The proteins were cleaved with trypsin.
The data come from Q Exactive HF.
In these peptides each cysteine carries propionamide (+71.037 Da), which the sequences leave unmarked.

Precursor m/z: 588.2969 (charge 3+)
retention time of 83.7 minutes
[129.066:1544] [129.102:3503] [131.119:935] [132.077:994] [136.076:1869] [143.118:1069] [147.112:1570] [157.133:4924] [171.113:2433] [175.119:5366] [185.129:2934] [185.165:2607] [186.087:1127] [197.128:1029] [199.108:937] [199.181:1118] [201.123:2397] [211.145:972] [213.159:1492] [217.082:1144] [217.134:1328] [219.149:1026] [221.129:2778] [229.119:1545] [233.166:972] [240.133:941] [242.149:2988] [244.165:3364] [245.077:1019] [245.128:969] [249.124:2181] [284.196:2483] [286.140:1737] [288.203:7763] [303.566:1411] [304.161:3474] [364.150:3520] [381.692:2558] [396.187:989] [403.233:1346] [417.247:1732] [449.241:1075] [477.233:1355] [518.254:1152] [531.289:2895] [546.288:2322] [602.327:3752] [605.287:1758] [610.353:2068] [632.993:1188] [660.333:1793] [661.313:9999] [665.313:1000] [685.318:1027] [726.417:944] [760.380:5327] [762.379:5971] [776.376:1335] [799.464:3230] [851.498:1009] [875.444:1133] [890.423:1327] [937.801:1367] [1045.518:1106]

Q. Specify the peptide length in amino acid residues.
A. Peptide length = 15 residues.

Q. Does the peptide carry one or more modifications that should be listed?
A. Yes, it is modified: deamidation on Q14.

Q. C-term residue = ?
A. Arginine, written R.

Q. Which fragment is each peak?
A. [(175.119, "y1"), (221.129, "a2"), (249.124, "b2"), (286.140, "internal LGD"), (304.161, "y2"), (364.150, "b3"), (417.247, "y3"), (449.241, "a4"), (477.233, "b4"), (546.288, "y4"), (605.287, "b5"), (661.313, "y5"), (760.380, "y6"), (890.423, "b8"), (1045.518, "y9")]

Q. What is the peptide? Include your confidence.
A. TFDIQLGDIVDEIQ[Deamidated]R - confident, 99%

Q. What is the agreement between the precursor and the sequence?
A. From the calculated m/z, 588.3001, an error of -5.5 ppm follows.